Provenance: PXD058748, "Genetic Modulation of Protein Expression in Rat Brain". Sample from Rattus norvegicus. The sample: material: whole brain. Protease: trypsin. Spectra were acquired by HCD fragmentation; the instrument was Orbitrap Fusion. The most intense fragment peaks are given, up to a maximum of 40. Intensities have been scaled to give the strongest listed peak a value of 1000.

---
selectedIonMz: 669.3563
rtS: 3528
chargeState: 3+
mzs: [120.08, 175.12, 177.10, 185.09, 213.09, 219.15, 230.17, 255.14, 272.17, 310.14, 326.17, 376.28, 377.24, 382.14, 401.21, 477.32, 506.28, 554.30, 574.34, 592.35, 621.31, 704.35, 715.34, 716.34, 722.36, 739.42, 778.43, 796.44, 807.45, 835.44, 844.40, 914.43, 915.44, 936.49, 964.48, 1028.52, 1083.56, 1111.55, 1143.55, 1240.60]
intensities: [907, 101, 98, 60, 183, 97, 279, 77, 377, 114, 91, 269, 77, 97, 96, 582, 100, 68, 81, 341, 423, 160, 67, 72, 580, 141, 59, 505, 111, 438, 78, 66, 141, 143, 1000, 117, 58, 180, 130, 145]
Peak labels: y1 376.28, y2 477.32, y3 592.35, y4 739.42, y5 796.44, b1 377.24, b2 506.28, b3 621.31, b4 722.36, b5 835.44, b6 964.48, b7 1111.55, y3-H2O 574.34, y5-H2O 778.43, b4-H2O 704.35, a5 807.45, a6 936.49, a7 1083.56, Imm-F 120.08, intact tag 230.17
Peptide candidates:
1. (tmt)-FEDTLEFVGFDTK(tmt), probability 0.99
Calculated mass: 2005.0450 Da
Explained intensity: 74%
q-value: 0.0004
Protein: Cullin-4B (Cul4b, A6JMK5)
Residues: 177-189
Observed mass: 2005.047 Da
Order not fixed by the main ion series: none